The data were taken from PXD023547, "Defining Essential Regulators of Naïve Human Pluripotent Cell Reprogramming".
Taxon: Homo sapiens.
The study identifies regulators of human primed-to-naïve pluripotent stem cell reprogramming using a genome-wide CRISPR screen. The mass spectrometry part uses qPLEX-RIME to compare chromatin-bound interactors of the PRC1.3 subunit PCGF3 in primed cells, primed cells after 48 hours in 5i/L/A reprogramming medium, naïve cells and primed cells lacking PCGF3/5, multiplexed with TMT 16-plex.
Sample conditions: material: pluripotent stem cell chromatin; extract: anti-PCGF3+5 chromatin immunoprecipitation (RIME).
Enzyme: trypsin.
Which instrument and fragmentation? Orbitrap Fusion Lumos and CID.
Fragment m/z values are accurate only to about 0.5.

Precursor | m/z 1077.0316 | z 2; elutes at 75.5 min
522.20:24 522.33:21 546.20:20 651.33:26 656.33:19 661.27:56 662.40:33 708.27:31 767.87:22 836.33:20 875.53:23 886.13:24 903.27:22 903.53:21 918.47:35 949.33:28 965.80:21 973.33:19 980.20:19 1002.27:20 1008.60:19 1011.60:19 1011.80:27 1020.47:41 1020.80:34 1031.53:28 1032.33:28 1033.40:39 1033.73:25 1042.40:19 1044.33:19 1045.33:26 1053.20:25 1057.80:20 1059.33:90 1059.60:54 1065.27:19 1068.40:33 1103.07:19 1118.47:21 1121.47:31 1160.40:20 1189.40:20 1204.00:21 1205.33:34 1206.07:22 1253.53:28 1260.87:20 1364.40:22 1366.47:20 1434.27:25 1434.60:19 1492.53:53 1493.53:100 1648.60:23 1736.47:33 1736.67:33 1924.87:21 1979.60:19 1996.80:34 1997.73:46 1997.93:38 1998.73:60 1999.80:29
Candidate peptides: unidentified
Measured neutral mass: 2152.049 Da